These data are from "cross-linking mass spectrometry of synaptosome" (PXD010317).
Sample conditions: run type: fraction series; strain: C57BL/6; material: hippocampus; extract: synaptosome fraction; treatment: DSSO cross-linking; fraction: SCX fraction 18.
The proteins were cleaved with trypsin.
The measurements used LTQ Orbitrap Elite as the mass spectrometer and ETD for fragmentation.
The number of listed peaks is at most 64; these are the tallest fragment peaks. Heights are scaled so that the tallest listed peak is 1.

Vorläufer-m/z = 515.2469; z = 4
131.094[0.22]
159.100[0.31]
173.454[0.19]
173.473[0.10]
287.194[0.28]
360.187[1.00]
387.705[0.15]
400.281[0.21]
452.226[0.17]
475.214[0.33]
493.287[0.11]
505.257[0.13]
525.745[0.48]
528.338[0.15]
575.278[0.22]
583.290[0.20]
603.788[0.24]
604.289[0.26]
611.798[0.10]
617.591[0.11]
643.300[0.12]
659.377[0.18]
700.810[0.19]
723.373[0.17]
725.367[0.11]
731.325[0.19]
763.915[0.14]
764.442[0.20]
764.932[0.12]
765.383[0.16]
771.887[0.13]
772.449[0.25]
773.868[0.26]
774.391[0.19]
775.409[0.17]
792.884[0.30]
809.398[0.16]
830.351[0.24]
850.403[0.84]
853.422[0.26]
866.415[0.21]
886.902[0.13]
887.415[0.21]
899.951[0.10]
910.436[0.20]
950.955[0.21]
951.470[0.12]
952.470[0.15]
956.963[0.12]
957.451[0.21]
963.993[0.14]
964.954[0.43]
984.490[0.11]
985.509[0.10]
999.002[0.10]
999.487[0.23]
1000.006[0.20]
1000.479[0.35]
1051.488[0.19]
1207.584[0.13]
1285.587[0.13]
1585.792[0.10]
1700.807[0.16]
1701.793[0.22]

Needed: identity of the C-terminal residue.
It is lysine (K).

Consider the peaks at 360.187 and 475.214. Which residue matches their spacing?
A difference of 115.027 is observed; it matches aspartate (D), residue mass 115.027.

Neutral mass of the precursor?
A neutral mass of 2056.958 Da follows from (m/z − 1.00728) × 4.

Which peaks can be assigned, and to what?
c3 (360.187), z14^2 (850.403), z8^2 (525.745), c16^2 (964.954), c4 (475.214), z13^2 (792.884), z2 (287.194), z10^2+i (604.289), c7 (853.422), c14^2 (830.351), z10^2 (603.788), z1 (131.094), z9^2 (575.278), z3 (400.281), c8 (910.436), c12^2 (700.810), z8+H (1051.488), z5 (659.377), z7^2 (452.226), z6+H (775.409), z14+H (1700.807), z4 (528.338), z6^2 (387.705), z10+H (1207.584), c11 (1285.587), c9^2 (505.257), c15^2 (886.902), z16^2 (956.963), c11^2 (643.300), c6 (725.367), z15^2 (899.951)

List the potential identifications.
  ENVDHIQGVM(ox)EDMQLRK: firm

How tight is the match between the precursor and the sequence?
Calc. m/z 515.2490, error -4.1 ppm.

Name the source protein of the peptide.
SEC14 domain and spectrin repeat-containing protein 1 (Sestd1, Q80UK0), residues 463 to 479.